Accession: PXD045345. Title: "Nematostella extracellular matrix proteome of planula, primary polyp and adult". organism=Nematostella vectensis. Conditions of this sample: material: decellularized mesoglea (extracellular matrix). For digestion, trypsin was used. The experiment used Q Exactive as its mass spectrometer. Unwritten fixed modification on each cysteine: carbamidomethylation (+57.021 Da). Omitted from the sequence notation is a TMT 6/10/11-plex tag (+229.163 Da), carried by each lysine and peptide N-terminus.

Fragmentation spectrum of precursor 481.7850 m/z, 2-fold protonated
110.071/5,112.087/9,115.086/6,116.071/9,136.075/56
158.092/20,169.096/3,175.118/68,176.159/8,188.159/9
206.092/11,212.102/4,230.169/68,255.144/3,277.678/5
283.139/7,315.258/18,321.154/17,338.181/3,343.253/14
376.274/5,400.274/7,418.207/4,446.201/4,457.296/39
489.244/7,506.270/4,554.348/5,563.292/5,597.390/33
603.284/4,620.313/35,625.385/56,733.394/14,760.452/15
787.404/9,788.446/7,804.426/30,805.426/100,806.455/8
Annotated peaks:
imm. R-NH3	112.087
imm. Y	136.075
y1-NH3	158.092
int(PA)	169.096
y1	175.118
int(GGP)	212.102
whole tag	230.169
int(GGPA)	283.139
a1	315.258
y2-NH3	321.154
y2	338.181
b1	343.253
b2	400.274
b3	457.296
y4-NH3	489.244
y4	506.270
b4	554.348
y5	563.292
a5	597.390
y6-NH3	603.284
y6	620.313
b5	625.385
a6	760.452
b6	788.446
Candidate: IGGPAYR (99%)
Modified residues: only the fixed ones
Calculated mass: 961.5548 Da
Mass error: +0.7 ppm
Bonds covered: 6 of 6